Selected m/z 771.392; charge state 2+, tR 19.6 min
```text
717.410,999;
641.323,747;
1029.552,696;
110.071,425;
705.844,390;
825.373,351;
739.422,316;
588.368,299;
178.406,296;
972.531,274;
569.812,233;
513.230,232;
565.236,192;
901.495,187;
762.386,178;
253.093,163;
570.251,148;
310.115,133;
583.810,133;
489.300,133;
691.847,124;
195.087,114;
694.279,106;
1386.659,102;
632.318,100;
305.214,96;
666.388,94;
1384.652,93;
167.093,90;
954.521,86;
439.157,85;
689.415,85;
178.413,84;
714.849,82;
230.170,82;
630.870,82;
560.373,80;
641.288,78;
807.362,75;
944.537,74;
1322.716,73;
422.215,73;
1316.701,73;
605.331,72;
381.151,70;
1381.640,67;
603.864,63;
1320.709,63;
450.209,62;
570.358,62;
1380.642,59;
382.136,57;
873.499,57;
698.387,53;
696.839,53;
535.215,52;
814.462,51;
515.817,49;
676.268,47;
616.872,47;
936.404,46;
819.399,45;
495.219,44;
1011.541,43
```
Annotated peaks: 110.071 imm. H, 167.093 internal GH-28, 195.087 internal GH, 253.093 internal HD, 305.214 cleaved tag, 310.115 internal GHD, 381.151 internal AGHD, 382.136 internal HDE, 439.157 internal GHDE, 450.209 internal PSAGH, 489.300 b2, 495.219 y4-18, 513.230 y4, 560.373 a3, 565.236 internal PSAGHD, 570.251 y5, 570.358 b3-18, 583.810 b9(2+), 588.368 b3, 632.318 b10-18(2+), 641.288 y6, 641.323 b10(2+), 689.415 a4, 696.839 b11-18(2+), 705.844 b11(2+), 717.410 b4, 762.386 p-18(2+), 807.362 y8-18, 814.462 b5, 825.373 y8, 873.499 a6, 901.495 b6, 936.404 y9-18, 944.537 a7, 954.521 b7-18, 972.531 b7, 1011.541 b8-18, 1029.552 b8
Assignment: [TMTpro]-PSVEPSAGHDEL
Probability: 0.99
Other candidates: n/a
Theoretical neutral mass: 1540.7694 Da | From protein: Stromal cell-derived factor 2-like protein 1 (SDF2L1, Q9HCN8) | Residues: 210-221 | Protein's organism: Homo sapiens

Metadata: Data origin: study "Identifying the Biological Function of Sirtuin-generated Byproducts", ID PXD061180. The material is from Homo sapiens. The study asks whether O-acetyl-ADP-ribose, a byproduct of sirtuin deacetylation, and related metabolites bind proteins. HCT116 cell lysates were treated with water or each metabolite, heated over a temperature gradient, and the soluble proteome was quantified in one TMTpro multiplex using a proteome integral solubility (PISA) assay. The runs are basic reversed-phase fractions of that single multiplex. Sample conditions: strain: HCT116; material: cell lysate; extract: soluble fraction after 48-58 °C heat gradient; multiplexed treatments: water control, O-acetyl-ADP-ribose, ADP-ribose, nicotinamide, NAD, AMP (1 mM each). Digest: trypsin. Instrument: Orbitrap Fusion Lumos (fragmentation by HCD).